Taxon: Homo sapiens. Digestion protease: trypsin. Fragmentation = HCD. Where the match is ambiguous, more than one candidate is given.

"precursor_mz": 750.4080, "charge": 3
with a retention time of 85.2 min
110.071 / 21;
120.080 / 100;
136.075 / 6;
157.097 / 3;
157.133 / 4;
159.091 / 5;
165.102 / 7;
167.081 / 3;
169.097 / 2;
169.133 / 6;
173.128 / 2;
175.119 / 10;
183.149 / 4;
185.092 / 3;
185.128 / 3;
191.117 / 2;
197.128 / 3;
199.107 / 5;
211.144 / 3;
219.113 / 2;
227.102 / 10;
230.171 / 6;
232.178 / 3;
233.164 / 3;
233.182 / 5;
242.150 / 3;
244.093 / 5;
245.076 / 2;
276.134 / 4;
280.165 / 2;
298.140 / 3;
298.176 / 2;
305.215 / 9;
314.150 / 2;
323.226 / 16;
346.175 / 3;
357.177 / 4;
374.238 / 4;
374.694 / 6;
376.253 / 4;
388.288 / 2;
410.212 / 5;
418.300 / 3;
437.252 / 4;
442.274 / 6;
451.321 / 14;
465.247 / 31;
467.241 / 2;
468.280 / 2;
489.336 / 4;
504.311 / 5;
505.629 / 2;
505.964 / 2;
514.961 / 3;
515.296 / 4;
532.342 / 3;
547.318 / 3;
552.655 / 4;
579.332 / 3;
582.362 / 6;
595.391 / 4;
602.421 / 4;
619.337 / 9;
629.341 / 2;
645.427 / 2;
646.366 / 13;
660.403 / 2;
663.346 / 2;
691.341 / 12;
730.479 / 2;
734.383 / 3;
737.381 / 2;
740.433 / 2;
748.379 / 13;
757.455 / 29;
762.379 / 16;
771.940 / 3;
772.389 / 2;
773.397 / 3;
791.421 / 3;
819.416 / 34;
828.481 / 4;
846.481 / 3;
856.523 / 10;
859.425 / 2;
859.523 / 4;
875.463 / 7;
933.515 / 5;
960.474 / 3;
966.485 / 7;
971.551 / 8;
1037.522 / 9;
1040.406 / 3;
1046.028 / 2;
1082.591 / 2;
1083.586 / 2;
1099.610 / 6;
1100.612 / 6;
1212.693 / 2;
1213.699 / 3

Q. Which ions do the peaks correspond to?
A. 175.119 = y1 +R, 547.318 = y5, 660.403 = y6 +L, 757.455 = y7 +P, 856.523 = y8 +V, 971.551 = y9 +D, 1099.610 = y10 +Q, 1212.693 = y11 +L, 376.253 = b1 +[TMTpro]-A, 504.311 = b2 +Q, 619.337 = b3 +D, 748.379 = b4 +E, 819.416 = b5 +A, 966.485 = b6 +F, 1037.522 = b7 +A, 442.274 = y4-18, 740.433 = y7-17, 1082.591 = y10-17, 791.421 = a5, 157.133 = AL-28 internal, 169.133 = VP-28 internal, 183.149 = PL-28 internal, 185.128 = AL internal, 191.117 = AF-28 internal, 197.128 = VP internal, 211.144 = PL internal, 219.113 = AF internal, 242.150 = LQ internal, 244.093 = QD internal, 245.076 = DE internal, 280.165 = PLS-18 internal, 298.176 = PLS internal, 357.177 = LQD internal, 120.080 = F immonium, 305.215 = tag ion, 1083.586 = y10-17 M+1, 1100.612 = y10 M+1, 1213.699 = y11 M+1

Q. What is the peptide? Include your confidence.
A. [TMTpro]-AQDEAFALQDVPLSSVVR (99%)